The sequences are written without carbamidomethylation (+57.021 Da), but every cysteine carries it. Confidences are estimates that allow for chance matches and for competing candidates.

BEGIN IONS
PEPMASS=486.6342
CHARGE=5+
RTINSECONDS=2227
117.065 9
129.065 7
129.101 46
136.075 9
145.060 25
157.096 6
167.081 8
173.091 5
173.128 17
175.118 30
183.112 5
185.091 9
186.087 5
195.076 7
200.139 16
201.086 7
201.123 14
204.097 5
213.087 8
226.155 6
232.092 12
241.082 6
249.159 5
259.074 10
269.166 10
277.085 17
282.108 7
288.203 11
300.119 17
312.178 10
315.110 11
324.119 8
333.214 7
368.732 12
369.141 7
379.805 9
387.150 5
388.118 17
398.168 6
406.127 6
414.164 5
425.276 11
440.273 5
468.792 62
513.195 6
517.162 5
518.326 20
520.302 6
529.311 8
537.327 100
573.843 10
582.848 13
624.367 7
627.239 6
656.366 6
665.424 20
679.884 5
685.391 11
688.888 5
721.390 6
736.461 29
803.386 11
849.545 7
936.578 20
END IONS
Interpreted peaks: 117.065 -> a2; 129.065 -> int. GA; 145.060 -> b2; 157.096 -> int. SP-CO; 167.081 -> int. SP-H2O; 173.091 -> int. AE-CO; 173.128 -> int. SL-CO; 175.118 -> y1; 183.112 -> int. SL-H2O; 185.091 -> int. SP; 200.139 -> int. AK; 201.086 -> int. AE; 201.123 -> int. SL; 204.097 -> a3; 226.155 -> int. KP; 232.092 -> b3; 259.074 -> int. EM(ox)-H2O; 269.166 -> y4^2+; 277.085 -> int. EM(ox); 282.108 -> int. PSD-H2O; 300.119 -> int. PSD; 312.178 -> y2; 333.214 -> y5^2+; 368.732 -> y6^2+; 387.150 -> int. SPSD; 388.118 -> int. EEM(ox)-H2O; 398.168 -> b5-H2O; 406.127 -> int. EEM(ox); 414.164 -> int. PSDN; 425.276 -> y7^2+; 440.273 -> y3; 468.792 -> y8^2+; 513.195 -> b6-H2O; 518.326 -> y9^2+; 520.302 -> y4-NH3; 537.327 -> y4; 573.843 -> y10-H2O^2+; 582.848 -> y10^2+; 624.367 -> y11-CH4SO^2+; 627.239 -> b7-H2O; 656.366 -> y11^2+; 665.424 -> y5; 736.461 -> y6; 849.545 -> y7; 936.578 -> y8
Possible identities:
1. SGSPSDNSGAEEM(ox)EVSLAKPKHR, 99%
PTMs: oxidation on M13; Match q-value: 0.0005; Protein's organism: Homo sapiens; Neutral mass: 2428.135 Da; Residues whose order the peaks leave open: S1-G2, P4-E12

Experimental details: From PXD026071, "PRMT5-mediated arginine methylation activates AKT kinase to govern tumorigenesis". Sample origin: Homo sapiens. HA-AKT1 immunoprecipitated from transfected HEK293T cells, SDS-PAGE band excised, trypsin digested; EASY nLC 1200, C18 50 cm column, 180 min gradient; Orbitrap Fusion Lumos DDA with HCD; MaxQuant search. Experimental condition: strain: HEK293T; material: cells; genotype: HA-AKT1 overexpression; time: 48 h post transfection; extract: HA immunoprecipitation, AKT1 gel band. Enzymatic digestion was performed using trypsin. Acquisition details: instrument Orbitrap Fusion Lumos, fragmentation HCD.